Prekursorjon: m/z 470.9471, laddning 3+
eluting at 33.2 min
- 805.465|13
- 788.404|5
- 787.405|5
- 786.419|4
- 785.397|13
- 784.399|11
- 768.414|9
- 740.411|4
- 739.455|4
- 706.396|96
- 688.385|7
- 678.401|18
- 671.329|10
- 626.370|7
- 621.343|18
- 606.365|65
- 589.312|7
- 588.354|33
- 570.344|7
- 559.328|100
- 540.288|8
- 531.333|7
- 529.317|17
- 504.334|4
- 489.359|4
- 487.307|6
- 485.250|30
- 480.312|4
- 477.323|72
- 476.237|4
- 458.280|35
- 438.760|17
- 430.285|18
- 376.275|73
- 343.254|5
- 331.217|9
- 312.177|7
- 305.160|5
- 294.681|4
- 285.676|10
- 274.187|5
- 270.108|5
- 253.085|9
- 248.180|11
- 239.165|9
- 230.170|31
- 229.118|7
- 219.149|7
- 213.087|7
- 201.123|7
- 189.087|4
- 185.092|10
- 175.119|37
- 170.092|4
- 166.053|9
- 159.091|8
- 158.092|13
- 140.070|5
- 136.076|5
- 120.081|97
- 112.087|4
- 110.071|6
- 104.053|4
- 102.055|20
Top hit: [TMT6plex]-TVEFVETK[TMT6plex]
Confidence: 99%
Mods: a TMT 6/10/11-plex tag on the N-terminus and a TMT 6/10/11-plex tag on K8
Bonds covered: 7 of 7
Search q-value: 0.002
Protein match: FprA family A-type flavoprotein (DQK91_13865, A0A6P1ZEH7)
Position in protein: 138-145
Observed mass: 1409.819 Da
Residues the ladder does not order: none
Explained peaks:
- 805.465|13 "b5"
- 788.404|5 "?"
- 787.405|5 "?"
- 786.419|4 "?"
- 785.397|13 "?"
- 784.399|11 "?"
- 768.414|9 "?"
- 740.411|4 "?"
- 739.455|4 "?"
- 706.396|96 "b4"
- 688.385|7 "b4-H2O"
- 678.401|18 "a4"
- 671.329|10 "?"
- 626.370|7 "?"
- 621.343|18 "?"
- 606.365|65 "y3"
- 589.312|7 "?"
- 588.354|33 "y3-H2O"
- 570.344|7 "?"
- 559.328|100 "b3"
- 540.288|8 "?"
- 531.333|7 "a3"
- 529.317|17 "?"
- 504.334|4 "?"
- 489.359|4 "?"
- 487.307|6 "?"
- 485.250|30 "?"
- 480.312|4 "?"
- 477.323|72 "y2"
- 476.237|4 "?"
- 458.280|35 "?"
- 438.760|17 "?"
- 430.285|18 "b2"
- 376.275|73 "y1"
- 343.254|5 "?"
- 331.217|9 "b1"
- 312.177|7 "?"
- 305.160|5 "?"
- 294.681|4 "y3-H2O^2"
- 285.676|10 "?"
- 274.187|5 "?"
- 270.108|5 "?"
- 253.085|9 "?"
- 248.180|11 "?"
- 239.165|9 "y2^2"
- 230.170|31 "cleaved tag"
- 229.118|7 "internal VE"
- 219.149|7 "?"
- 213.087|7 "?"
- 201.123|7 "internal VE-CO"
- 189.087|4 "?"
- 185.092|10 "?"
- 175.119|37 "?"
- 170.092|4 "?"
- 166.053|9 "?"
- 159.091|8 "?"
- 158.092|13 "?"
- 140.070|5 "?"
- 136.076|5 "?"
- 120.081|97 "Imm-F"
- 112.087|4 "?"
- 110.071|6 "?"
- 104.053|4 "?"
- 102.055|20 "Imm-E"

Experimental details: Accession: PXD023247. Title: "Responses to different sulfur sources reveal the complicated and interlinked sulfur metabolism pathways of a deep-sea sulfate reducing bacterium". Sample: Oceanidesulfovibrio marinus. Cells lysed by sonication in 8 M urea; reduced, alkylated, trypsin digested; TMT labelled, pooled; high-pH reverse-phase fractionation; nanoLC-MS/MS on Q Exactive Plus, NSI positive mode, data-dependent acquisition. Protein cleavage by trypsin. Peptides were fragmented with HCD and the spectra were recorded on Q Exactive Plus.